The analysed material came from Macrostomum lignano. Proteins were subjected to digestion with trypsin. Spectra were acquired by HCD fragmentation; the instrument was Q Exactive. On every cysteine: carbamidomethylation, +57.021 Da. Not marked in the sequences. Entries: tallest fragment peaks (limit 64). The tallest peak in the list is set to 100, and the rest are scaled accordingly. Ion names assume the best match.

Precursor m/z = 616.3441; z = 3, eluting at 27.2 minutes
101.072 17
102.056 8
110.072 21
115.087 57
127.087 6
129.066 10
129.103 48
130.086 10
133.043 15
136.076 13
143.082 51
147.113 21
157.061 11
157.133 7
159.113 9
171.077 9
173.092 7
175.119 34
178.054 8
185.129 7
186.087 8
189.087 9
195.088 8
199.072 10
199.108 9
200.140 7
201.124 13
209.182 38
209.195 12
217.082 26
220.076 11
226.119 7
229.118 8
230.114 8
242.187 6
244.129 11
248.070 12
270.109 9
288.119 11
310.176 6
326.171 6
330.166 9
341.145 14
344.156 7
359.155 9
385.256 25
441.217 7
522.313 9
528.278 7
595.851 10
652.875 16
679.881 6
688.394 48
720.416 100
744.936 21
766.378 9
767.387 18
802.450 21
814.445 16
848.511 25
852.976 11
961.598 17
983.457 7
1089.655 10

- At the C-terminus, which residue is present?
  R, that is, arginine.

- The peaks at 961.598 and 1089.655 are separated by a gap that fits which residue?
  Gap 128.057: glutamine (Q), residue mass 128.059.

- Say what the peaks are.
    175.119 y1
  385.256 y3
  522.313 y4
  720.416 y6
  848.511 y7
  961.598 y8
  1089.655 y9
  595.851 y10^2
  652.875 y11^2
  688.394 y12^2
  744.936 y13^2
  802.450 y14^2
  852.976 y15^2
  143.082 b2
  244.129 b3
  359.155 b4
  679.881 y12-17^2
  226.119 b3-18
  341.145 b4-18
  115.087 a2
  157.133 internal-IA-28
  173.092 internal-AT
  185.129 internal-IA
  186.087 internal-AN
  189.087 internal-TD-28
  199.072 internal-TD-18
  199.108 internal-PT
  201.124 internal-DI-28
  217.082 internal-TD
  229.118 internal-DI
  230.114 internal-TQ
  242.187 internal-LK
  270.109 internal-ATD-18
  288.119 internal-ATD
  330.166 internal-TDI
  344.156 internal-NTQ
  101.072 imm. Q
  110.072 imm. H

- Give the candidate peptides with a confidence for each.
  AATDIANTQLKPTHPIR
Estimated confidence: near certain, 99%
Close rivals: none

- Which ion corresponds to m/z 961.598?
  Identity of m/z 961.598: y8 - the last 8 residues (LKPTHPIR), charge 1+.

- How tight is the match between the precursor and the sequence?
  m/z calculated: 616.3426. Resulting error: +2.4 ppm.

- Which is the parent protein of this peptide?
  Vacuolar protein sorting-associated protein 52 homolog (A0A1I8H0A4), residues 132 to 148 (not unique: other genes encoding it, 10).